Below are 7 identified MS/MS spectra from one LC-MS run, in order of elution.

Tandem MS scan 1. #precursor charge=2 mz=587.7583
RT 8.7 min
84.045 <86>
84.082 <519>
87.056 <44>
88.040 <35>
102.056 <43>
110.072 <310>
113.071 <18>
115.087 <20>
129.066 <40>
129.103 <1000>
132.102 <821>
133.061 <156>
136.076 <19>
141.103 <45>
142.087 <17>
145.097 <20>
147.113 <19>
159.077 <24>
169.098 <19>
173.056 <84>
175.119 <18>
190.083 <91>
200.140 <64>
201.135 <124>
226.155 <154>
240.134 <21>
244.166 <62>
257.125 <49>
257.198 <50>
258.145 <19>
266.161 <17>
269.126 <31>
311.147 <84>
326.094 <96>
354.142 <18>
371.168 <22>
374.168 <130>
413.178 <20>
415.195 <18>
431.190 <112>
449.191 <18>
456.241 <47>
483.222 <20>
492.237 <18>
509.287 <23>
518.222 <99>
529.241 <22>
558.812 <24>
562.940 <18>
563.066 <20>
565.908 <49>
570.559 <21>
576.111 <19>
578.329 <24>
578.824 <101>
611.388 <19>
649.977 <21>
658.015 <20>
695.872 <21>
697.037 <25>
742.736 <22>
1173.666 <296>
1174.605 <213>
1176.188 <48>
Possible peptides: {"ASQQNQSGPSGN": 0.90}
Formula: C44H71N17O21
Precursor mass error: +0.9 ppm
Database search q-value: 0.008
Peak annotations: {"133.061": "y1", "374.168": "y4", "431.190": "y5", "518.222": "y6", "190.083": "y2", "84.045": "immonium Q-NH3", "173.056": "y2-NH3", "87.056": "immonium N", "269.126": "b3-H2O", "159.077": "b2", "529.241": "b5", "413.178": "y5-H2O", "415.195": "b4"}

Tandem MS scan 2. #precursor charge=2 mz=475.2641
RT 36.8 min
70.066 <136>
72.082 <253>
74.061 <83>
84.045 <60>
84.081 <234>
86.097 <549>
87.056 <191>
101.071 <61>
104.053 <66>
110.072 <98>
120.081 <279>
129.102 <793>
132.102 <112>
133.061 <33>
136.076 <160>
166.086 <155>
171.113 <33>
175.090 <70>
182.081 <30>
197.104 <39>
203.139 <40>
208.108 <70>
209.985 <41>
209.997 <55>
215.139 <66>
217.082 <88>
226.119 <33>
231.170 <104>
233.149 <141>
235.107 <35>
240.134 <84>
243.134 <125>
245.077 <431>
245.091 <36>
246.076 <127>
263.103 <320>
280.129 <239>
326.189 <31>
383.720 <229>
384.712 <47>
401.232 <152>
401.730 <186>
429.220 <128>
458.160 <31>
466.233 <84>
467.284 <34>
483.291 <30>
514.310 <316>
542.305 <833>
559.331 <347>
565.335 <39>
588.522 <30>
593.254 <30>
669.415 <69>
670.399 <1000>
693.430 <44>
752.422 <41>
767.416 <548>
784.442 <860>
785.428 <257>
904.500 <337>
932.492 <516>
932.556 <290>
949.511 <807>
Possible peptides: {"GRSGALKNF": 0.98}
Formula: C41H68N14O12
Precursor mass error: -0.5 ppm
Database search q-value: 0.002
Peak annotations: {"670.399": "b7", "784.442": "b8", "542.305": "b6", "86.097": "immonium L/I", "767.416": "b8-NH3", "263.103": "y2-NH3", "514.310": "a6", "120.081": "immonium F", "280.129": "y2", "84.081": "immonium K-NH3", "383.720": "b8-H2O²⁺", "87.056": "immonium N", "166.086": "y1", "429.220": "b5", "197.104": "b2-NH3"}

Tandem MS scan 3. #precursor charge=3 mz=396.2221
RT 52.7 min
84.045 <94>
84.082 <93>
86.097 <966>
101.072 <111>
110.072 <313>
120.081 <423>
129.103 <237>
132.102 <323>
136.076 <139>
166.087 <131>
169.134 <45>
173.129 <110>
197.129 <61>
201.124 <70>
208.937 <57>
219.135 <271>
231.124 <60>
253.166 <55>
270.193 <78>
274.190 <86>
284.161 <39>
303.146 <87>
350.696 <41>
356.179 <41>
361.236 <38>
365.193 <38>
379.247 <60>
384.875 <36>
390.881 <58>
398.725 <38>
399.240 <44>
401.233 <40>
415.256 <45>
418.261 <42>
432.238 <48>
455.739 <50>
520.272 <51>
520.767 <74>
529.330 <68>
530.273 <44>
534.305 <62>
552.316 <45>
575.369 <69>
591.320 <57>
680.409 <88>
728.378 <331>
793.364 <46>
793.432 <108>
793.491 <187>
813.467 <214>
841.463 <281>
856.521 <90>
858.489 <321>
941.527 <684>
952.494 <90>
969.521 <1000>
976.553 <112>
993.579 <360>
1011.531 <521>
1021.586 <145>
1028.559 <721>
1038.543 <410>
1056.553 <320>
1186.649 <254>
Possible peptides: {"LRMKQNLHF": 0.99}
Formula: C53H87N17O12S
Precursor mass error: +0.3 ppm
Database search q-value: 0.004
Peak annotations: {"86.097": "immonium L/I", "120.081": "immonium F", "993.579": "a8", "1056.553": "y8-NH3", "110.072": "immonium H", "1186.649": "parent", "1021.586": "b8", "166.087": "y1", "101.072": "immonium Q", "84.045": "immonium Q-NH3", "84.082": "immonium K-NH3", "303.146": "y2", "270.193": "b2", "201.124": "b3²⁺", "529.330": "b4", "253.166": "b2-NH3", "530.273": "y4", "401.233": "b3", "365.193": "NLH internal"}

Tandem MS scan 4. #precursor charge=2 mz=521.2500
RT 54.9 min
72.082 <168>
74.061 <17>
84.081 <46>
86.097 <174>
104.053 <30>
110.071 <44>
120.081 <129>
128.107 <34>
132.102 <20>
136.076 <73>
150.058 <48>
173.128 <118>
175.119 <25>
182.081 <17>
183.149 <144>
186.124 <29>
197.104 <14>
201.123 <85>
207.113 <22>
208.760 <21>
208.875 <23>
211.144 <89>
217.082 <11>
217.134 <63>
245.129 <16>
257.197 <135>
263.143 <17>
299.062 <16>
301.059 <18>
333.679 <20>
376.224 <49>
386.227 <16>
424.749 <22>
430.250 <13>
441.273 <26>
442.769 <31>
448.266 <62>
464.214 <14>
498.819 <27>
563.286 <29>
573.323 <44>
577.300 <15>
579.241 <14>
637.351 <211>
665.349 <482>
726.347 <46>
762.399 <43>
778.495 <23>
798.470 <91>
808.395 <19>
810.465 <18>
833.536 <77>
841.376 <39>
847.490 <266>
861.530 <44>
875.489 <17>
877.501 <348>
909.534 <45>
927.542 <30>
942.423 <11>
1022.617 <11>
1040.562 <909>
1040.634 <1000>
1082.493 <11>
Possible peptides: {"VTDYGKDLM": 0.90}
Formula: C45H72N10O16S
Precursor mass error: +0.6 ppm
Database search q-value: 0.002
Peak annotations: {"86.097": "immonium L/I", "72.082": "immonium V", "173.128": "a2", "201.123": "b2", "136.076": "immonium Y", "150.058": "y1", "84.081": "immonium K-NH3", "726.347": "y6", "841.376": "y7", "104.053": "immonium M", "563.286": "y5", "74.061": "immonium T", "263.143": "y2", "942.423": "y8"}

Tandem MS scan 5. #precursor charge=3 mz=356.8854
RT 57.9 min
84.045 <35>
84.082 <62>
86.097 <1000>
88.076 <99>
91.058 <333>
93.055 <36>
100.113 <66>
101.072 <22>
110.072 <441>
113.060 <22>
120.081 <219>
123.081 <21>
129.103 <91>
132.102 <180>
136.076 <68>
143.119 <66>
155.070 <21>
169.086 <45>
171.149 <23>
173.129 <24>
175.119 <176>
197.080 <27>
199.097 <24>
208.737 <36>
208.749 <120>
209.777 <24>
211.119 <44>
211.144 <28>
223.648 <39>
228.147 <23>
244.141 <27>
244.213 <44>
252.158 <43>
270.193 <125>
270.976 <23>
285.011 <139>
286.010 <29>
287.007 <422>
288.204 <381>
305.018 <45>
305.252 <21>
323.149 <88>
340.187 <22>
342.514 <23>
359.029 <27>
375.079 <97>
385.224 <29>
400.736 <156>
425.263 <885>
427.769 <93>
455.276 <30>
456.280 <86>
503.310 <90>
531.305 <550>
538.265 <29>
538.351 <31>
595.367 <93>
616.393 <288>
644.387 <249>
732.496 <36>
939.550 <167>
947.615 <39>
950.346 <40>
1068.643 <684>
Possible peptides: {"ARVFGLHLR": 0.99}
Formula: C49H81N17O10
Precursor mass error: -0.8 ppm
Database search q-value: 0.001
Peak annotations: {"86.097": "immonium L/I", "425.263": "y3", "1068.643": "parent", "531.305": "b5", "110.072": "immonium H", "288.204": "y2", "616.393": "a6", "644.387": "b6", "120.081": "immonium F", "175.119": "y1", "270.193": "y2-H2O", "595.367": "y5", "503.310": "a5", "211.119": "b2-NH3", "538.351": "y4", "228.147": "b2"}

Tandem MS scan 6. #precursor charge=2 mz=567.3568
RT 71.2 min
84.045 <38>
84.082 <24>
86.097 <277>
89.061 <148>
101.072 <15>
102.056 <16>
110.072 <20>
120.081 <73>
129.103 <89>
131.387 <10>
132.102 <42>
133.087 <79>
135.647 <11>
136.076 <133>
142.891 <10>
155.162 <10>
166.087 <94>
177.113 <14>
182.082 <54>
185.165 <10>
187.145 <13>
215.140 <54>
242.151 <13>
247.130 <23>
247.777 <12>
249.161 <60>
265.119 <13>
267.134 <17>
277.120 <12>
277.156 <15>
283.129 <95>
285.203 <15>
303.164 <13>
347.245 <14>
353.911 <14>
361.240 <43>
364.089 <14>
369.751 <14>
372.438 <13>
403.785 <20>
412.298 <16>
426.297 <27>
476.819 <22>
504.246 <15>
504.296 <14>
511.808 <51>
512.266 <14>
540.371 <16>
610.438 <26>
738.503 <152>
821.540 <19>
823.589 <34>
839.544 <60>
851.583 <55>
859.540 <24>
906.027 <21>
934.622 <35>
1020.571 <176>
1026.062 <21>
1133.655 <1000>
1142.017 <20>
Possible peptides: {"KRVLLQITY": 0.99}
Formula: C53H92N14O13
Precursor mass error: +2.0 ppm
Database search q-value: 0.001
Peak annotations: {"86.097": "immonium L/I", "738.503": "b6", "136.076": "immonium Y", "283.129": "y2", "851.583": "b7", "182.082": "y1", "361.240": "b6-NH3²⁺", "84.045": "immonium Q-NH3", "934.622": "b8-H2O", "823.589": "a7", "426.297": "b7²⁺", "610.438": "b5", "84.082": "immonium K-NH3", "476.819": "b8²⁺", "101.072": "immonium Q", "285.203": "b2", "369.751": "b6²⁺", "265.119": "y2-H2O"}

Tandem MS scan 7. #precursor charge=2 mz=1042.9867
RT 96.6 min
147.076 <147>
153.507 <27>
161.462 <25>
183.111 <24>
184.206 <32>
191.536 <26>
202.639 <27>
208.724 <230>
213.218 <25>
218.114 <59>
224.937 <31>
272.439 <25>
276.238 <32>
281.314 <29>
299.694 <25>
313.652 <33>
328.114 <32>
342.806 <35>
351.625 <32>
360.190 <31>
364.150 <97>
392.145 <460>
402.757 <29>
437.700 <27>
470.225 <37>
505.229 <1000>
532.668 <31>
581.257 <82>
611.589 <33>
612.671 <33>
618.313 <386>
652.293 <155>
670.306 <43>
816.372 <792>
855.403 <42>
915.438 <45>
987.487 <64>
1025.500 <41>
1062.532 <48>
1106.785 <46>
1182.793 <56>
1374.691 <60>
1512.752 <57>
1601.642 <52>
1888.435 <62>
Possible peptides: {"[+42.0106]-ADYLISGGTSYVPDDGLTAQ": 0.90}
Formula: C91H137N21O35
Precursor mass error: +0.1 ppm
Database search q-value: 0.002
Peak annotations: {"505.229": "b4", "816.372": "y8", "392.145": "b3", "618.313": "b5", "147.076": "y1", "364.150": "a3", "218.114": "y2", "915.438": "y9", "328.114": "PDD internal", "360.190": "YVP internal"}

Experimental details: Species: Homo sapiens. Note that the peptides were measured with no protease digestion. The experiment used orbitrap as its mass spectrometer.